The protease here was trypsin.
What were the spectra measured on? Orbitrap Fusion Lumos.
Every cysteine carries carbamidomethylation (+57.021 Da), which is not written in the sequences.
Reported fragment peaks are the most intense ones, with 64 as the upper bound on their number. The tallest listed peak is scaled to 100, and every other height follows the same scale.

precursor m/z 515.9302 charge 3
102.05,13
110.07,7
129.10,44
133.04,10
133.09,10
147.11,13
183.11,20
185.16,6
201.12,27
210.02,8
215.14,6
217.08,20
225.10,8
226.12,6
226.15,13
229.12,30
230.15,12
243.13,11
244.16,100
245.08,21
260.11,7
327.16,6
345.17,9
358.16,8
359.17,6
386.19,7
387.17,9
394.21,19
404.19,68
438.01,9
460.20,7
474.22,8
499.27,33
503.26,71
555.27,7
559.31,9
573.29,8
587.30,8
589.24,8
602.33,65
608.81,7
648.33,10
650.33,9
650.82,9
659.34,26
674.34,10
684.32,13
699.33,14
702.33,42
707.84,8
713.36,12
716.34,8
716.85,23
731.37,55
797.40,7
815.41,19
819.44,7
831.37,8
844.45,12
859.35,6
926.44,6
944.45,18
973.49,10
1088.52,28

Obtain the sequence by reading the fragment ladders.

With m/z 515.9302 and charge 3+, the precursor has a neutral mass of 1544.769 Da.

Starting from water plus a proton (19.018), the y series reads from the C-terminus:
y1 147.11: +128.09 = K
y2 244.16: +97.05 = P
y3 404.19: +160.03 = C(+57.02)
y4 503.26: +99.07 = V
y5 602.33: +99.07 = V
y6 731.37: +129.04 = E
y7 844.45: +113.08 = L/I
y8 973.49: +129.04 = E
y9 1088.52: +115.03 = D
Gap between the last y ion and the whole peptide (MH+): 457.26 = a gap, not read here

Reading the b ions from the N-terminus, with a proton (1.007) as the start:
b2 229.12: +228.11 = possibly D + L/I, or E + V, or M + P
b? 573.29: +344.17 = a gap, not read here
b? 702.33: +129.04 = E
b? 815.41: +113.08 = L/I
b? 944.45: +129.04 = E

b 229.12 plus y 1088.52 differs from the neutral mass plus two protons by 229.14 = possibly K + T

That gives (228.11 Da)(229.14 Da)DELEVVCPK; these steps do not settle the rest. L = Leu or Ile.

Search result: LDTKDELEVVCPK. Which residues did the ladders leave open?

The gap of 228.11 is LD, calculated 228.111.
The gap of 229.14 is TK, calculated 229.143.
Its calculated mass is 1544.776 Da, and the precursor gives 1544.769.

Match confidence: 99%
What each peak is:
  102.05 imm. E
  129.10 y1-H2O
  133.04 imm. C(cam)
  147.11 y1
  201.12 a2
  215.14 internal EL-CO
  217.08 internal DT
  226.15 y2-H2O
  229.12 b2
  230.15 internal TK
  243.13 internal EL
  244.16 y2
  245.08 internal DE
  260.11 internal VC
  327.16 internal DTK-H2O
  345.17 internal DTK
  358.16 internal DEL
  359.17 internal VVC
  386.19 y3-H2O
  387.17 y3-NH3
  404.19 y3
  460.20 internal DTKD
  474.22 internal TKDE
  503.26 y4
  555.27 b5-H2O
  573.29 b5
  602.33 y5
  608.81 y10^2+
  650.33 y11-H2O^2+
  650.82 y11-NH3^2+
  659.34 y11^2+
  674.34 a6
  684.32 b6-H2O
  702.33 b6
  707.84 y12-H2O^2+
  713.36 y6-H2O
  716.85 y12^2+
  731.37 y6
  797.40 b7-H2O
  815.41 b7
  844.45 y7
  926.44 b8-H2O
  944.45 b8
  973.49 y8
  1088.52 y9